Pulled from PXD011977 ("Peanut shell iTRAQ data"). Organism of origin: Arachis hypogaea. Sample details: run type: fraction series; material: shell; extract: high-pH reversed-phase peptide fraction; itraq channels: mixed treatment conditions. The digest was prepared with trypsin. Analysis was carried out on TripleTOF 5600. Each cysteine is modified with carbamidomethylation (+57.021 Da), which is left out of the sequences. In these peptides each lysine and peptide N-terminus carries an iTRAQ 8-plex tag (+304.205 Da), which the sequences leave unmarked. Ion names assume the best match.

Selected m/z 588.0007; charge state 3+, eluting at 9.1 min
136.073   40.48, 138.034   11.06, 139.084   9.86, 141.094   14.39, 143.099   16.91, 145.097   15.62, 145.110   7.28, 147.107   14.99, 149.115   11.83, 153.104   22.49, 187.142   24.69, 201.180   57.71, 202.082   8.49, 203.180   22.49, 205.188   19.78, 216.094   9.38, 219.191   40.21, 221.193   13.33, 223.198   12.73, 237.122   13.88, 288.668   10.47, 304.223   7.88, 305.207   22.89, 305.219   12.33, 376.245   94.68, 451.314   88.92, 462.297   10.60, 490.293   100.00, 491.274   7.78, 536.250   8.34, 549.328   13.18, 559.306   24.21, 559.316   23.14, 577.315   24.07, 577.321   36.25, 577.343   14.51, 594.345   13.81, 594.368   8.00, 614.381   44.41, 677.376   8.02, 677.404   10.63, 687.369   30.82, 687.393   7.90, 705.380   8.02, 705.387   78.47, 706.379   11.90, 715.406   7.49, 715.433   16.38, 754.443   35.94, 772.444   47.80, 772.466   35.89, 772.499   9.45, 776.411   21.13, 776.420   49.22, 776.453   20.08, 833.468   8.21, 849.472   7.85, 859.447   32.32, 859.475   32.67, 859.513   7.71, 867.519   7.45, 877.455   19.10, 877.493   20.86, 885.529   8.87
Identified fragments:
451.314: y1 +K
614.381: y2 +Y
715.433: y3 +T
772.444: y4 +G
885.529: y5 +L
376.245: b1 +A
490.293: b2 +N
577.321: b3 +S
705.380: b4 +Q
776.420: b5 +A
877.455: b6 +T
754.443: y4-18
867.519: y5-18
559.316: b3-18
687.369: b4-18
859.447: b6-18
462.297: a2
549.328: a3
849.472: a6
202.082: internal NS
216.094: internal SQ
136.073: Imm-Y
ID: ANSQATLGTYK
Chance of being right: 99%
Next best: none found
Modified residues: only the fixed ones
Chemical formula: C63[13C]14H128N20[15N]2O24
Monoisotopic mass: 1760.9882 Da
Precursor mass error: -4.5 ppm
Intensity explained: 49%
Bonds covered: 10 of 10
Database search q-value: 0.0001